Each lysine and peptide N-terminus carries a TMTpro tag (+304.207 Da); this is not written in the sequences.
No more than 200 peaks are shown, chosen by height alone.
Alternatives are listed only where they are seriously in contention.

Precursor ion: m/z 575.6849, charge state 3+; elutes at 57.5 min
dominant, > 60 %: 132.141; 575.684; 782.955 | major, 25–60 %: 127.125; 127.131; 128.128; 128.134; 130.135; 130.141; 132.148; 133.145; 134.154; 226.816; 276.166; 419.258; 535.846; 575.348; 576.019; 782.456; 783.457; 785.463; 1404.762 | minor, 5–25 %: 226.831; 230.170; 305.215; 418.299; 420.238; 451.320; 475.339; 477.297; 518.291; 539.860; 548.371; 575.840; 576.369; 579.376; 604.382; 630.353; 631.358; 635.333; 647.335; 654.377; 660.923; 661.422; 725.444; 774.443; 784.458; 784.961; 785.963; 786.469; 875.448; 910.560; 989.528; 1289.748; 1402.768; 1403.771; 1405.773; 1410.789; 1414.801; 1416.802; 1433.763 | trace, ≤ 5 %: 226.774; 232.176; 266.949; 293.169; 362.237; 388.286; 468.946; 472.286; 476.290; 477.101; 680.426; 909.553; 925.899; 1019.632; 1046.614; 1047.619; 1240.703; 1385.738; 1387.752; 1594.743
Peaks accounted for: reporter ion (127.125) | reporter ion (127.131) | reporter ion (128.128) | reporter ion (128.134) | reporter ion (130.135) | reporter ion (130.141) | reporter ion (132.141) | reporter ion (132.148) | reporter ion (133.145) | reporter ion (134.154) | y2 (276.166) | cleaved tag (305.215) | b1 (418.299) | b3^2 (475.339) | y4 (518.291) | b4^2 (539.860) | p^3 (575.684) | p^3 M+1 (576.019) | b5^2 (604.382) | y5 (647.335) | y8^2 (654.377) | b6^2 (660.923) | b6^2 M+1 (661.422) | b7^2 (725.444) | y7 (875.448) | y8-H2O (1289.748)
Best candidate: IKVEELETR (0.99)
Modifications: only the fixed ones | Elemental formula: C64[13C]14H135N15[15N]4O23 | Calculated mass: 1724.0329 Da | Mass error: -0.0 ppm | Explained intensity: 46% | Cleavages seen: 7 of 8 | Source protein: Uncharacterized protein (Bd0739, Q6MPV1) | Position in protein: 340-348 | Observed mass: 1724.033 Da

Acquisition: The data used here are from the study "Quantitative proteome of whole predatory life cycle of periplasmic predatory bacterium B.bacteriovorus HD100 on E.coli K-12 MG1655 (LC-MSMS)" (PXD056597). The material is from Bdellovibrio bacteriovorus HD100. Conditions of this sample: strain: HD100 and K-12 MG1655; material: cell pellet; genotype: wild type; medium: Ca/HEPES buffer. The proteins had been digested by trypsin. Spectra were acquired on Orbitrap Fusion Lumos.